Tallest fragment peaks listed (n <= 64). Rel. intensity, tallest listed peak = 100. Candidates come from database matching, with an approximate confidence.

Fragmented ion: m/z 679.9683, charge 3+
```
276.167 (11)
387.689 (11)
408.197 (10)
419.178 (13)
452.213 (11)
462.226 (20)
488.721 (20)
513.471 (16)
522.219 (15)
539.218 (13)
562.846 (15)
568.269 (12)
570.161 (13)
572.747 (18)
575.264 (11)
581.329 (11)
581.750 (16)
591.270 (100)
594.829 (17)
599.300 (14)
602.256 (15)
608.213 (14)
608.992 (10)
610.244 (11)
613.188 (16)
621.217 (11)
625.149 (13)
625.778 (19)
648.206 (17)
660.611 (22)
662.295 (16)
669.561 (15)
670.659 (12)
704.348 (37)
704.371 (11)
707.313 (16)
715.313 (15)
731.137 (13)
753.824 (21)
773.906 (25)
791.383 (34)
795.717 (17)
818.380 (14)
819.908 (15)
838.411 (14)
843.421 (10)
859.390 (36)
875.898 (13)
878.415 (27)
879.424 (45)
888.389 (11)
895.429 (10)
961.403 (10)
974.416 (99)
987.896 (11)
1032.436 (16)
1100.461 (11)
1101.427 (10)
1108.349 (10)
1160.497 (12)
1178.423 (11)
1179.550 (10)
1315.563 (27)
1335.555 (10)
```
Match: KPENQDFDWSSIEGETR
Est. probability: 90%
Chemical formula: C87H128N24O33 | Calculated monoisotopic mass: 2036.9076 Da | Backbone bonds with an ion: 8 of 16 | From protein: Lymphocyte cytosolic protein 1 (L-plastin) (lcp1, A0A8D0D664) | Position in protein: 381-397 | Stretches of unproven order: K1-F7, G14-E15, T16-R17
Ion assignments: 276.17 -> y2, 462.23 -> y4, 591.27 -> y5, 704.35 -> y6, 791.38 -> y7, 878.42 -> y8, 859.39 -> b7, 974.42 -> b8, 1160.50 -> b9, 387.69 -> y7-NH3^2, 581.75 -> y10-NH3^2, 452.21 -> b4-NH3, 715.31 -> b12-H2O^2

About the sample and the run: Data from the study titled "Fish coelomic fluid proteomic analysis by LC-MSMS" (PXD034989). The enzyme used for digestion was trypsin. Run on timsTOF Pro.